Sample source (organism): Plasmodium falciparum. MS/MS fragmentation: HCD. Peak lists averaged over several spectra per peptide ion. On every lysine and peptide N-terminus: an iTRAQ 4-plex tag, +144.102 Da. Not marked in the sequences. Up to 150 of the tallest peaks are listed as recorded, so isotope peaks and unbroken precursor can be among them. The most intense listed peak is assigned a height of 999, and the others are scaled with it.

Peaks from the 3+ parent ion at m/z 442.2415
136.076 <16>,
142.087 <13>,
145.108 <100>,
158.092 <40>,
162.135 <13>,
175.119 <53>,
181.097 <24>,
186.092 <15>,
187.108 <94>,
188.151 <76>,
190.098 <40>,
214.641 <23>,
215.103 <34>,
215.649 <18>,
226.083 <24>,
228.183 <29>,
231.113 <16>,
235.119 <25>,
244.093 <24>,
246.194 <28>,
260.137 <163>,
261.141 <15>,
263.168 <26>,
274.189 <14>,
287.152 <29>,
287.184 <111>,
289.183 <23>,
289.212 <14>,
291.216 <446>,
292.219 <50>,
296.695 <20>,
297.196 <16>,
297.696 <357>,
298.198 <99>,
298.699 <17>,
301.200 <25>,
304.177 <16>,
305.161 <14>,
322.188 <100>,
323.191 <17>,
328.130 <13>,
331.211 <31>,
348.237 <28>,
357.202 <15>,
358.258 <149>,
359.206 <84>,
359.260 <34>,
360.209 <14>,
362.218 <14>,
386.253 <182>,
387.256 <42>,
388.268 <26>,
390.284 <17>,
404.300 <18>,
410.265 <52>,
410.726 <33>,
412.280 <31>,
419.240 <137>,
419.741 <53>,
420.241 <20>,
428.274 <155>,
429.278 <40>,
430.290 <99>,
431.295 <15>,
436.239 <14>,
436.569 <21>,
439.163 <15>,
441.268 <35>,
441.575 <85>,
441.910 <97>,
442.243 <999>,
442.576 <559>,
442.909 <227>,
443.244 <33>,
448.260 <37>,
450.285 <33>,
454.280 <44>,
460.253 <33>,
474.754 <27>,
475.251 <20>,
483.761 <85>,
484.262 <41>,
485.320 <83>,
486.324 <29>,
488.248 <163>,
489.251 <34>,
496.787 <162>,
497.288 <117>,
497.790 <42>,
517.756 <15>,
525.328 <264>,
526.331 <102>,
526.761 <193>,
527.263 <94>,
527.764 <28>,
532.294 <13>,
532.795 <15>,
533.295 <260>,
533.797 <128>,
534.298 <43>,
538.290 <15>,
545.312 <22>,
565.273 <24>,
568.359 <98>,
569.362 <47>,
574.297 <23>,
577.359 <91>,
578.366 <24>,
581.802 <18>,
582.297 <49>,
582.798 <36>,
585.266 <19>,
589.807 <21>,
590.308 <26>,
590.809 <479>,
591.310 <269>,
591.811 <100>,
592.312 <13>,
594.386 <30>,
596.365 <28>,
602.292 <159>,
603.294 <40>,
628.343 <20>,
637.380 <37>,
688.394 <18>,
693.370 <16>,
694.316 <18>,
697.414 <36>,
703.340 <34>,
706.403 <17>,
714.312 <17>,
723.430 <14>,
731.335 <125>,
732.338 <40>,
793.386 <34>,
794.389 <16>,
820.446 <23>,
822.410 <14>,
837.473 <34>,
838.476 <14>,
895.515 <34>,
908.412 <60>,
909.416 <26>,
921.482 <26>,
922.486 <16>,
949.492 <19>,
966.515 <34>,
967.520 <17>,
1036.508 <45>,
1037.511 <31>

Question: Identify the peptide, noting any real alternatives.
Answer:
* DVENEFRK: near certain

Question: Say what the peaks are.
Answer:
* 291.22 = y(1)+
* 594.39 = y(3)+
* 297.70 = y(3)++
* 723.43 = y(4)+
* 362.22 = y(4)++
* 837.47 = y(5)+
* 419.24 = y(5)++
* 966.52 = y(6)+
* 483.76 = y(6)++
* 533.30 = y(7)++
* 260.14 = b(1)+
* 359.21 = b(2)+
* 488.25 = b(3)+
* 602.29 = b(4)+
* 731.34 = b(5)+
* 517.76 = b(7)++
* 274.19 = y(1)-NH3+
* 430.29 = y(2)-NH3+
* 215.65 = y(2)-NH3++
* 577.36 = y(3)-NH3+
* 289.18 = y(3)-NH3++
* 706.40 = y(4)-NH3+
* 820.45 = y(5)-NH3+
* 410.73 = y(5)-NH3++
* 949.49 = y(6)-NH3+
* 474.75 = y(6)-H2O++
* 585.27 = b(4)-NH3+
* 714.31 = b(5)-NH3+
* 331.21 = a(2)+
* 460.25 = a(3)+
* 574.30 = a(4)+
* 703.34 = a(5)+
* 436.24 = prec-H2O+++
* 436.57 = prec-NH3+++
* 442.24 = prec+++
* 226.08 = internal EN-H2O
* 244.09 = internal EN
* 304.18 = internal FR
* 145.11 = tag ion
* 261.14 = b(1)+ isotope
* 292.22 = y(1)+ isotope
* 298.20 = y(3)++ isotope
* 298.70 = y(3)++ 2nd isotope
* 360.21 = b(2)+ isotope
* 419.74 = y(5)++ isotope
* 420.24 = y(5)++ 2nd isotope
* 431.30 = y(2)-NH3+ isotope
* 442.58 = prec+++ isotope
* 442.91 = prec+++ 2nd isotope
* 443.24 = prec+++ 3rd isotope
* 475.25 = y(6)-H2O++ isotope
* 484.26 = y(6)++ isotope
* 489.25 = b(3)+ isotope
* 533.80 = y(7)++ isotope
* 534.30 = y(7)++ 2nd isotope
* 578.37 = y(3)-NH3+ isotope
* 603.29 = b(4)+ isotope
* 732.34 = b(5)+ isotope
* 838.48 = y(5)+ isotope
* 967.52 = y(6)+ isotope

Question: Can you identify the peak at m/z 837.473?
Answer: m/z 837.473 = y(5)+; the last 5 residues (NEFRK), charge 1+.

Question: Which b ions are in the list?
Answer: b1, b2, b3, b4, b5 and b7.

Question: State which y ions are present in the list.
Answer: y1, y3, y4, y5, y6 and y7.